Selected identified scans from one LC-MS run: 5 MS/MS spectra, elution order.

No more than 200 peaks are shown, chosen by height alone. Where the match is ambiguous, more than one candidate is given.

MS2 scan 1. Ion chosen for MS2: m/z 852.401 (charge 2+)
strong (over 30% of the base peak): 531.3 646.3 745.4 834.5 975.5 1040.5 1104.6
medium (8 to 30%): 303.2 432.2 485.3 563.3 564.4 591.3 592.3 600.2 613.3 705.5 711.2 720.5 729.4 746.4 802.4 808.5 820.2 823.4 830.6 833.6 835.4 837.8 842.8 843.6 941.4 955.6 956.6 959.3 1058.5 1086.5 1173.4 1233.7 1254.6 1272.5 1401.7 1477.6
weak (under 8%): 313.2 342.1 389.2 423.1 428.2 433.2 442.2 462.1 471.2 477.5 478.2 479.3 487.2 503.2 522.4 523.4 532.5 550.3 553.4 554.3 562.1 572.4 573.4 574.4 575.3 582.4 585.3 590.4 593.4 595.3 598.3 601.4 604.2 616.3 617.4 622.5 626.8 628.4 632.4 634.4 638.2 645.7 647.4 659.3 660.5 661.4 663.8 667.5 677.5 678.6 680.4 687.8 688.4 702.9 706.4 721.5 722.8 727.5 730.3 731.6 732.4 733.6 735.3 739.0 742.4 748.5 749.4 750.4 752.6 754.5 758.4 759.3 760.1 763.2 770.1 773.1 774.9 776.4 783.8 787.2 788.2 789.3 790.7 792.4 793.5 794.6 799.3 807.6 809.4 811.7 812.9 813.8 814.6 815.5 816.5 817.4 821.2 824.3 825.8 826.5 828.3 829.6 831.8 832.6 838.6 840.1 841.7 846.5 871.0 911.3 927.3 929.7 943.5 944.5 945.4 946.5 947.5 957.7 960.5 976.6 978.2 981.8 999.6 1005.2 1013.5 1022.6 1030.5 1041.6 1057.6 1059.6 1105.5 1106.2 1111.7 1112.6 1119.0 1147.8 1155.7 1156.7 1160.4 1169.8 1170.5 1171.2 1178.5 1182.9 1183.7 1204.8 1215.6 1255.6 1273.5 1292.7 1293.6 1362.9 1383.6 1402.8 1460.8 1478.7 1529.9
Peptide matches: {"LIDEEEETVDVEGAR": "high"}
Peak identities: 303.2 [y3], 432.2 [y4], 531.3 [y5], 646.3 [y6], 745.4 [y7], 846.5 [y8], 975.5 [y9], 1104.6 [y10], 1233.7 [y11], 1477.6 [y13], 342.1 [b3], 471.2 [b4], 600.2 [b5], 729.4 [b6], 959.3 [b8], 1058.5 [b9], 1173.4 [b10], 1272.5 [b11], 1401.7 [b12], 1086.5 [y10-H2O], 711.2 [b6-H2O], 941.4 [b8-H2O], 1040.5 [b9-H2O], 1254.6 [b11-H2O], 1383.6 [b12-H2O], 843.6 [precursor-H2O++], 433.2 [y4 isotope], 647.4 [y6 isotope], 746.4 [y7 isotope], 960.5 [b8 isotope], 976.6 [y9 isotope], 1041.6 [b9-H2O isotope], 1059.6 [b9 isotope], 1105.5 [y10 isotope], 1255.6 [b11-H2O isotope], 1273.5 [b11 isotope], 1402.8 [b12 isotope], 1478.7 [y13 isotope]

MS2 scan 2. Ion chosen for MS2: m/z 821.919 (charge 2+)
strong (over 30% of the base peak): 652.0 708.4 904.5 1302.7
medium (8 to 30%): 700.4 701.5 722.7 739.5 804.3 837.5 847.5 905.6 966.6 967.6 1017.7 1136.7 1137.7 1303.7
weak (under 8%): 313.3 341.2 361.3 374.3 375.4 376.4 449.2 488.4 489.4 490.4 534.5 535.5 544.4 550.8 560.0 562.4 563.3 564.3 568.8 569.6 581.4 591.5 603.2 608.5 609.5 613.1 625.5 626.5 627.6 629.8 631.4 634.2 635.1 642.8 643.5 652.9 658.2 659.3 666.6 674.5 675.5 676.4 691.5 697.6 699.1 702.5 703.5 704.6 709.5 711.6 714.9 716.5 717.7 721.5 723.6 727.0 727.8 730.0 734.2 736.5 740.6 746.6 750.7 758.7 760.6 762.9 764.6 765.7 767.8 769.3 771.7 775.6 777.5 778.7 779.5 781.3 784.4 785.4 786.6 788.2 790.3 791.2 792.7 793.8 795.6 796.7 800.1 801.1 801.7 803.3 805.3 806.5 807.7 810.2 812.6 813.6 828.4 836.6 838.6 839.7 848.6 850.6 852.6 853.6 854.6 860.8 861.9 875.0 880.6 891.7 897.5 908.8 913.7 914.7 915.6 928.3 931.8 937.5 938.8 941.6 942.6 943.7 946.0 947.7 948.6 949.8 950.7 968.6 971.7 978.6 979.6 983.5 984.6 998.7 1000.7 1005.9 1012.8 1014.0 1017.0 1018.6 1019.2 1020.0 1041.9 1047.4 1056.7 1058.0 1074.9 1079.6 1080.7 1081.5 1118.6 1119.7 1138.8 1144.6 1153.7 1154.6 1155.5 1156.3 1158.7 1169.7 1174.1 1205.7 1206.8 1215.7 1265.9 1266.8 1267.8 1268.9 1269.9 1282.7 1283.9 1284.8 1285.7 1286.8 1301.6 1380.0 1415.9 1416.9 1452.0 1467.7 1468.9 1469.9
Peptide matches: {"INIPSTLGGNWEWR": "high"}
Peak identities: 361.3 [y2], 490.4 [y3], 676.4 [y4], 847.5 [y6], 904.5 [y7], 1017.7 [y8], 1118.6 [y9], 1205.7 [y10], 1302.7 [y11], 652.0 [y11++], 1415.9 [y12], 708.4 [y12++], 626.5 [b6], 739.5 [b7], 796.7 [b8], 853.6 [b9], 967.6 [b10], 1153.7 [b11], 1282.7 [b12], 1468.9 [b13], 1285.7 [y11-NH3], 721.5 [b7-H2O], 779.5 [b8-NH3], 1136.7 [b11-NH3], 627.6 [b6 isotope], 740.6 [b7 isotope], 848.6 [y6 isotope], 854.6 [b9 isotope], 905.6 [y7 isotope], 968.6 [b10 isotope], 1018.6 [y8 isotope], 1119.7 [y9 isotope], 1137.7 [b11-NH3 isotope], 1154.6 [b11 isotope], 1206.8 [y10 isotope], 1283.9 [b12 isotope], 1286.8 [y11-NH3 isotope], 1303.7 [y11 isotope], 1416.9 [y12 isotope], 1469.9 [b13 isotope]

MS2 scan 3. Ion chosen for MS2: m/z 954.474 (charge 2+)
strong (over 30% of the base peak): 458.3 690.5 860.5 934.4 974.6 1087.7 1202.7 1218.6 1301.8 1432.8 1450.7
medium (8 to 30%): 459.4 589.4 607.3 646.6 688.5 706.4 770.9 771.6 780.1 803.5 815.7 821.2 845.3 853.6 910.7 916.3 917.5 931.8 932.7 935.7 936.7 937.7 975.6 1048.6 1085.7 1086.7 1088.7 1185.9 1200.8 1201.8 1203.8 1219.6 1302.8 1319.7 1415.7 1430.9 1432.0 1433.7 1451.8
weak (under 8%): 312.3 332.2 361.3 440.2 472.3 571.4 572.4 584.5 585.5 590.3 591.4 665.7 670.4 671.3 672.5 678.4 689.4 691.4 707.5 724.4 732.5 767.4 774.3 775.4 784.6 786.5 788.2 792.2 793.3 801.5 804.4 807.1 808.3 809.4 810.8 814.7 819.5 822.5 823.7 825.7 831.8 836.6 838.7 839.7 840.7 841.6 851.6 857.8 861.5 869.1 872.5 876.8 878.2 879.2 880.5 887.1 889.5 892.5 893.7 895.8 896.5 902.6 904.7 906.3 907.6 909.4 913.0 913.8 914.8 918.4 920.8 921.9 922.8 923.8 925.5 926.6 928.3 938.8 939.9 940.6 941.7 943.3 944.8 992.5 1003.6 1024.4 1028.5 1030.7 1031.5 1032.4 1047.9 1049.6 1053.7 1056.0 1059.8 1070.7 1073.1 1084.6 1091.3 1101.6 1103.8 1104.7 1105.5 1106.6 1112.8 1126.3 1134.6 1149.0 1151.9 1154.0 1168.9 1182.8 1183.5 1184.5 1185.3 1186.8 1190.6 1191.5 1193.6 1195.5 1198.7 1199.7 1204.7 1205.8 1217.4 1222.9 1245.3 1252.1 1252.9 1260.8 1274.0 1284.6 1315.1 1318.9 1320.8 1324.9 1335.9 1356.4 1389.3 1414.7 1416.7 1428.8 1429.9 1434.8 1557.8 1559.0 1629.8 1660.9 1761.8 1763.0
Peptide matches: {"DSFQEVDINGITMPITK": "high"}
Peak identities: 361.3 [y3], 458.3 [y4], 589.4 [y5], 690.5 [y6], 803.5 [y7], 860.5 [y8], 974.6 [y9], 1087.7 [y10], 1202.7 [y11], 1301.8 [y12], 1430.9 [y13], 780.1 [y14++], 853.6 [y15++], 607.3 [b5], 706.4 [b6], 934.4 [b8], 1048.6 [b9], 1105.5 [b10], 1218.6 [b11], 1319.7 [b12], 1450.7 [b13], 1660.9 [b15], 571.4 [y5-H2O], 786.5 [y7-NH3], 1070.7 [y10-NH3], 332.2 [b3-H2O], 688.5 [b6-H2O], 1432.8 [b13-H2O], 678.4 [a6], 459.4 [y4 isotope], 691.4 [y6 isotope], 707.5 [b6 isotope], 861.5 [y8 isotope], 975.6 [y9 isotope], 1049.6 [b9 isotope], 1088.7 [y10 isotope], 1106.6 [b10 isotope], 1203.8 [y11 isotope], 1219.6 [b11 isotope], 1302.8 [y12 isotope], 1320.8 [b12 isotope], 1432.0 [y13 isotope], 1451.8 [b13 isotope]

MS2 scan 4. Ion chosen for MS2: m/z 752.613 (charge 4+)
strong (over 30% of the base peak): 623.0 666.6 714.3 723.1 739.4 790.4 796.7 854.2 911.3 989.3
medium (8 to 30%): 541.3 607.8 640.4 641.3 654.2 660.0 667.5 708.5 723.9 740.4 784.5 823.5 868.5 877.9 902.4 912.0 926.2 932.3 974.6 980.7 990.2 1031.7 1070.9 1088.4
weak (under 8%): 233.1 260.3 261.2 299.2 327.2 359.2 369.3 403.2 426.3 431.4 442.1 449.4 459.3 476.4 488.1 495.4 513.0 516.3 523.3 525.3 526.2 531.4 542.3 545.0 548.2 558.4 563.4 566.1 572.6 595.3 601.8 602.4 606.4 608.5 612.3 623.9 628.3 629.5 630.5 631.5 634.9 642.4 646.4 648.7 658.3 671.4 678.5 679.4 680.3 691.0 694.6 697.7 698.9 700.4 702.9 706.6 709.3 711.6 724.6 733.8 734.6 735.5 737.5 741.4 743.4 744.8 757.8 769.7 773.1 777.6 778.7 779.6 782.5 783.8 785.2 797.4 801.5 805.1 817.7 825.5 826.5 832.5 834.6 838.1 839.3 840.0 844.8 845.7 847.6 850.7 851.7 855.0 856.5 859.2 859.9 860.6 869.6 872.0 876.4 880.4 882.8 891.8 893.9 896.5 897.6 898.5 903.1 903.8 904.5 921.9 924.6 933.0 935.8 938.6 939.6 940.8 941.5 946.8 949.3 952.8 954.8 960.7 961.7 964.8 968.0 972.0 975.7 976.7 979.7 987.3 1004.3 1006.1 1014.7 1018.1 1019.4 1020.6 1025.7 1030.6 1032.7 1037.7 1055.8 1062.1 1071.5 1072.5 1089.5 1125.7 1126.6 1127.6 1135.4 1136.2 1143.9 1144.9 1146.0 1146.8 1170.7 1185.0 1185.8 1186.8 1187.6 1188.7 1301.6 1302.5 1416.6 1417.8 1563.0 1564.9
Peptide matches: {"VDYYVVEYGVNDFLSNRPQADSTDIK": "high"}
Peak identities: 260.3 [y2], 563.4 [y5], 678.5 [y6], 974.6 [y9], 623.0 [y11++], 666.6 [y12++], 723.1 [y13++], 796.7 [y14++], 854.2 [y15++], 911.3 [y16++], 607.8 [y16+++], 989.3 [y18++], 660.0 [y18+++], 1070.9 [y19++], 714.3 [y19+++], 790.4 [y21+++], 823.5 [y22+++], 877.9 [y23+++], 932.3 [y24+++], 541.3 [b4], 640.4 [b5], 739.4 [b6], 868.5 [b7], 1088.4 [b9], 1187.6 [b10], 1416.6 [b12], 926.2 [y24-H2O+++ or y24-NH3+++], 542.3 [b4 isotope], 641.3 [b5 isotope], 740.4 [b6 isotope], 869.6 [b7 isotope], 975.7 [y9 isotope], 1089.5 [b9 isotope], 1417.8 [b12 isotope]

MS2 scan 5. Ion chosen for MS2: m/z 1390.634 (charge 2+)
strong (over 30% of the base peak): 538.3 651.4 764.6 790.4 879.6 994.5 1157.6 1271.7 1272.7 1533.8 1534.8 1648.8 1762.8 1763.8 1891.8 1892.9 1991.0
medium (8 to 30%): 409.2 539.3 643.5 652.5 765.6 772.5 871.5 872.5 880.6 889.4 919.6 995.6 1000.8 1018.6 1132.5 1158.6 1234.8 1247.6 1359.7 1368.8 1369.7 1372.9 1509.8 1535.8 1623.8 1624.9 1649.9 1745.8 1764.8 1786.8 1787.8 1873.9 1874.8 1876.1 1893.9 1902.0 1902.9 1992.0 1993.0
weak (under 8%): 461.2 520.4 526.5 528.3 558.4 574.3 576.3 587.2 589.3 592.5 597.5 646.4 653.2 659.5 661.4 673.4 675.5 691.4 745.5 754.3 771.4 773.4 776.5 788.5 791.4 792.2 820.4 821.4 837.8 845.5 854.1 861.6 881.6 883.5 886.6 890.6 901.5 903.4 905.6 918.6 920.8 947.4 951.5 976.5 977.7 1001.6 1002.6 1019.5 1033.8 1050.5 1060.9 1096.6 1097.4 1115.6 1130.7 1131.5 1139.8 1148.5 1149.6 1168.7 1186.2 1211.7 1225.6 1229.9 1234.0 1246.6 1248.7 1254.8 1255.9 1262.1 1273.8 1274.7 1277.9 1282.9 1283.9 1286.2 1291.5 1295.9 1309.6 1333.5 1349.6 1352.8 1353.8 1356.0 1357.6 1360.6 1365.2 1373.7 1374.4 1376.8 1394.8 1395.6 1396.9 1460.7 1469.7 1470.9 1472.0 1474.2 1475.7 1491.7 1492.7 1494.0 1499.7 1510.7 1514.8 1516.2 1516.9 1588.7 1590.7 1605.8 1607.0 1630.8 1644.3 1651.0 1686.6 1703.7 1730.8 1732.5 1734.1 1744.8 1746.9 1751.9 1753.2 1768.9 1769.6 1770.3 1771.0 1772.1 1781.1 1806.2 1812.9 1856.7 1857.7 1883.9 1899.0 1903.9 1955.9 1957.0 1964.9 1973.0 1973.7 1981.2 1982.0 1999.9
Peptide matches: {"VVDLTDFVENDFDNYDDIIEAYR": "high"}
Peak identities: 409.2 [y3], 538.3 [y4], 651.4 [y5], 764.6 [y6], 879.6 [y7], 994.5 [y8], 1157.6 [y9], 1271.7 [y10], 1533.8 [y12], 1648.8 [y13], 1762.8 [y14], 1891.8 [y15], 1991.0 [y16], 528.3 [b5], 643.5 [b6], 790.4 [b7], 1018.6 [b9], 1132.5 [b10], 1247.6 [b11], 1394.8 [b12], 1509.8 [b13], 1623.8 [b14], 1786.8 [b15], 1902.0 [b16], 1369.7 [y11-NH3], 1630.8 [y13-H2O], 1744.8 [y14-H2O], 1745.8 [y14-NH3], 1874.8 [y15-NH3], 1973.0 [y16-H2O], 772.5 [b7-H2O], 871.5 [b8-H2O], 872.5 [b8-NH3], 1115.6 [b10-NH3], 1376.8 [b12-H2O], 1491.7 [b13-H2O], 1605.8 [b14-H2O], 1768.9 [b15-H2O], 1883.9 [b16-H2O], 1999.9 [b17-NH3], 1873.9 [y15-H2O or a16], 539.3 [y4 isotope], 652.5 [y5 isotope], 765.6 [y6 isotope], 773.4 [b7-H2O isotope], 791.4 [b7 isotope], 880.6 [y7 isotope], 995.6 [y8 isotope], 1019.5 [b9 isotope], 1158.6 [y9 isotope], 1248.7 [b11 isotope], 1272.7 [y10 isotope], 1510.7 [b13 isotope], 1534.8 [y12 isotope], 1624.9 [b14 isotope], 1649.9 [y13 isotope], 1746.9 [y14-NH3 isotope], 1763.8 [y14 isotope], 1787.8 [b15 isotope], 1892.9 [y15 isotope], 1902.9 [b16 isotope], 1992.0 [y16 isotope]

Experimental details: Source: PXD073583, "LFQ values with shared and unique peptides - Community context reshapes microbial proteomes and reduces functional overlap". Synthetic consortia of gut-derived bacteria were grown as single cultures, pairwise cultures and four-member communities in YCFA medium with wheat straw fiber or fructose as the carbon source. Proteomes of cell pellets and supernatants were profiled to test how community partners, versus carbon source, shape each species' protein abundance and functional overlap. The peptides result from digestion with trypsin. Ion dissociation was performed by CID. Fragment tolerance: 0.5 m/z.